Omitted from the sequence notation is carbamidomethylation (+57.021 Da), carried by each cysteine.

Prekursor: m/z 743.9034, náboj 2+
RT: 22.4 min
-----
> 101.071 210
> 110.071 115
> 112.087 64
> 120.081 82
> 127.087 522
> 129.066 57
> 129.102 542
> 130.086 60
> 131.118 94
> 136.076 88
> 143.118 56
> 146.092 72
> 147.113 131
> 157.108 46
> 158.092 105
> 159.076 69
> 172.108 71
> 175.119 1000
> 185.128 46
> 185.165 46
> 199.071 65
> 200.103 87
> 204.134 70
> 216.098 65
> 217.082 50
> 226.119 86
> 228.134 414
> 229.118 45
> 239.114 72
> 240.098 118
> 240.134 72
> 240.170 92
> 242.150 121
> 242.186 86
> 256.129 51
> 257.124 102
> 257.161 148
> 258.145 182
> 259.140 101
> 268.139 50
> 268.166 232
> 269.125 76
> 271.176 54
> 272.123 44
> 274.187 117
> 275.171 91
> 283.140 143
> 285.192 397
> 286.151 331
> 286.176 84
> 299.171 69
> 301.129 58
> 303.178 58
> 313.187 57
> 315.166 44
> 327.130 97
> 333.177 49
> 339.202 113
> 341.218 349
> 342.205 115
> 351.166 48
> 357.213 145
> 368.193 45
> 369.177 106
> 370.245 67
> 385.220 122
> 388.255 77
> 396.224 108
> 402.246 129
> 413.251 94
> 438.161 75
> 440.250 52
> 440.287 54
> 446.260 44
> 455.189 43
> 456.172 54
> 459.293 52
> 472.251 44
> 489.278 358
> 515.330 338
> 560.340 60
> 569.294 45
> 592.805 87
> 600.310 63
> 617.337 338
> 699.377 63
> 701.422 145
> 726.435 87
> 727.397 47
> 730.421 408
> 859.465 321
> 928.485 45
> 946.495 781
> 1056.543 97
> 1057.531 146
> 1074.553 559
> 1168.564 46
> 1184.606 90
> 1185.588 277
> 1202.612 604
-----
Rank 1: (carb)-LKQQSELQSQVR, 0.99
Mods: carbamylation on the N-terminus
Elemental formula: C61H107N21O22
Monoisotopic mass: 1485.7900 Da
Source protein: LIM and SH3 domain protein 1 (LASP1, Q14847)
Residues: 74-85
Species: Homo sapiens
Fragment matches: y1 +R (175.12), y2 +V (274.19), y3 +Q (402.25), y4 +S (489.28), y5 +Q (617.34), y6 +L (730.42), y7 +E (859.47), y8 +S (946.50), y9 +Q (1074.55), y10 +Q (1202.61), b2 +(carb)-LK (285.19), b3 +Q (413.25), y1-H2O (157.11), y1-NH3 (158.09), y2-NH3 (257.16), y3-NH3 (385.22), y4-NH3 (472.25), y5-NH3 (600.31), y8-H2O (928.49), y9-H2O (1056.54), y9-NH3 (1057.53), y10-H2O (1184.61), y10-NH3 (1185.59), y10-H2O++ (592.81), b2-NH3 (268.17), b3-NH3 (396.22), a1 (129.10), internal-SE-H2O (199.07), internal-QS (216.10), internal-SE (217.08), internal-QV (228.13), internal-LQ (242.15), internal-QQ (257.12), internal-SQV (315.17), imm. Q (101.07), imm. R-NH3 (112.09)

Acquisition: Sample organism: Homo sapiens. Conditions of this sample: clinical group: histologically normal; time: adult; material: CD4+ T cells; extract: SDS-PAGE gel protein fractionation; method: gel fractionation, LTQ Orbitrap Velos; fraction: 20. Enzymatic digestion was performed using trypsin. Fragmentation was done with HCD.